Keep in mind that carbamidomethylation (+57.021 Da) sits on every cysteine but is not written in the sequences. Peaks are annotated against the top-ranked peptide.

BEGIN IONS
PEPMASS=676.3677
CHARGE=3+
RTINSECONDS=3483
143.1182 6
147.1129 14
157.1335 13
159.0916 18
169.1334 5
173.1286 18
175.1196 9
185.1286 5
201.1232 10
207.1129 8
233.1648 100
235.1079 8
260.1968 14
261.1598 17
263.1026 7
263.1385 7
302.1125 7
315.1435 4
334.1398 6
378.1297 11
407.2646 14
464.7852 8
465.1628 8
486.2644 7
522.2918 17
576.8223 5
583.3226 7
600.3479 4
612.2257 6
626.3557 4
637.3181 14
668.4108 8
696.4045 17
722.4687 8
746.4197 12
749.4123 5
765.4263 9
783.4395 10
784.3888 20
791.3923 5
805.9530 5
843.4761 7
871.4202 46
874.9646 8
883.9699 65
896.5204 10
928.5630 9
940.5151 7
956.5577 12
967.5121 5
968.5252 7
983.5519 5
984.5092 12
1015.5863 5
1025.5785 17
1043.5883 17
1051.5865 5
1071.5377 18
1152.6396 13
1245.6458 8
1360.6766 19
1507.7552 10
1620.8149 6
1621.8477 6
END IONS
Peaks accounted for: {"y1 +K": 147.1129, "y2 +I": 260.1968, "y3 +F": 407.2646, "y4 +D": 522.2918, "y5 +D": 637.3181, "y6 +F": 784.3888, "y7 +S": 871.4202, "y8 +L": 984.5092, "y9 +S": 1071.5377, "y15^2": 883.9699, "y16^2 +I": 940.5151, "b2 +FI": 261.1598, "b6": 746.4197, "b7 +P": 843.4761, "b8 +L": 956.5577, "b9 +S": 1043.5883, "b14": 1620.8149, "y15-18^2": 874.9646, "b5-17": 600.3479, "b9-18": 1025.5785, "a2": 233.1648, "a8": 928.5630, "internal-IS-28": 173.1286, "internal-IS": 201.1232, "internal-SF-28": 207.1129, "internal-SF": 235.1079, "internal-FD": 263.1026, "internal-FDD": 378.1297, "internal-SFDD": 465.1628, "internal-SLRE": 486.2644}
Candidate peptides:
* FISLREPLSLSFDDFIK: 99%
Elemental formula: C96H147N21O27
Precursor error: +1.8 ppm
Matched intensity: 66%
Bonds covered: 13 of 16
Measured neutral mass: 2026.081 Da
Order not fixed by the main ion series: S3-E6

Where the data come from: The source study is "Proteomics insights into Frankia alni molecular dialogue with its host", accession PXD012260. The material is from Frankia alni ACN14a. Experimental condition: strain: ACN14a. Enzyme: trypsin. The mass spectrometer used for acquisition was Q Exactive.